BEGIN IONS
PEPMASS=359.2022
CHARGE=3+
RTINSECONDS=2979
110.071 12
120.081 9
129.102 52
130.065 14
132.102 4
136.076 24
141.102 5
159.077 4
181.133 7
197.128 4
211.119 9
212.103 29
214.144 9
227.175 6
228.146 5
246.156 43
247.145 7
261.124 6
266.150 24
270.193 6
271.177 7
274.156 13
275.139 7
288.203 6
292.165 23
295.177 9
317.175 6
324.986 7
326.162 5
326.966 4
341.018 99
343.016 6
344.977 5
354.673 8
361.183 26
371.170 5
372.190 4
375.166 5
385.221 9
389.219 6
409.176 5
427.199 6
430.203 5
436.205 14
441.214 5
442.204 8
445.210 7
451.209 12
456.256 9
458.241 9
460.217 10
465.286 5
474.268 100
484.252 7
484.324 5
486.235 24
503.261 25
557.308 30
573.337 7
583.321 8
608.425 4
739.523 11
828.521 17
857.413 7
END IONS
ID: KYPNVDARL - firm, 99%
PTMs: none
Monoisotopic mass: 1074.5822 Da
Matched intensity: 31%
Backbone bonds with an ion: 6 of 8
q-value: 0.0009
Protein: Ceramide glucosyltransferase (UGCG, Q16739)
Organism: Homo sapiens
Neutral mass: 1074.585 Da
Peak labels:
y1 132.102
y2 288.203
y4 474.268
y5 573.337
b2 292.165
b3 389.219
b4 503.261
y2-H2O 270.193
y2-NH3 271.177
y4-H2O 456.256
b2-H2O 274.156
b2-NH3 275.139
b3-NH3 372.190
b4-NH3 486.235
int YPN 375.166
immonium Y 136.076

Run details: The biological material was derived from Homo sapiens. Sample conditions: material: primary tumor tissue (large intestine); clinical group: colorectal adenocarcinoma; extract: HLA class I peptides (W6/32 immunoprecipitation). Sample preparation did not include digestion with a protease. The peptides were measured on Orbitrap Ascend.